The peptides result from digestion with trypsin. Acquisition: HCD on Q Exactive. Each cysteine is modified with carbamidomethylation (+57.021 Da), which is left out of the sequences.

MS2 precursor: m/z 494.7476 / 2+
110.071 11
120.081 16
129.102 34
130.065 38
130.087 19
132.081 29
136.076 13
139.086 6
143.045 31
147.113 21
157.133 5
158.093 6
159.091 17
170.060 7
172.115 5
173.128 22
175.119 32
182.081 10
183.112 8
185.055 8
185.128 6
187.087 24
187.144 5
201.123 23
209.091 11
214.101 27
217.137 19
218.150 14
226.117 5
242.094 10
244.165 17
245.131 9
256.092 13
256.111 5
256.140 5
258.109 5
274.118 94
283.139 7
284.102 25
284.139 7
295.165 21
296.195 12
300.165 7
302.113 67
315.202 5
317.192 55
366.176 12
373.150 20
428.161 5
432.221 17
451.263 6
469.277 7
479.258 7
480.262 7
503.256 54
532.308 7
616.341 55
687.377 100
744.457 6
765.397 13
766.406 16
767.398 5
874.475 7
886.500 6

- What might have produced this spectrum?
  * DWALADAAR [99%]

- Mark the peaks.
  687.377 y7; 274.118 a2; 302.113 b2; 616.341 y6; 317.192 y3; 503.256 y5; 175.119 y1; 284.102 b2-H2O; 373.150 b3; 432.221 y4; 159.091 W immonium; 300.165 y3-NH3; 185.128 int(AL); 158.093 y1-NH3; 258.109 int(ADA); 157.133 int(AL-CO)

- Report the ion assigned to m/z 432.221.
  m/z 432.221 represents y4, namely the last 4 residues (DAAR), charge 1+.

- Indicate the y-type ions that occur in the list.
  y1, y3, y4, y5, y6 and y7.

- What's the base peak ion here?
  The peak at m/z 687.377 is assigned to y7, which represents the last 7 residues (ALADAAR), charge 1+.

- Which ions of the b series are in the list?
  b2 and b3.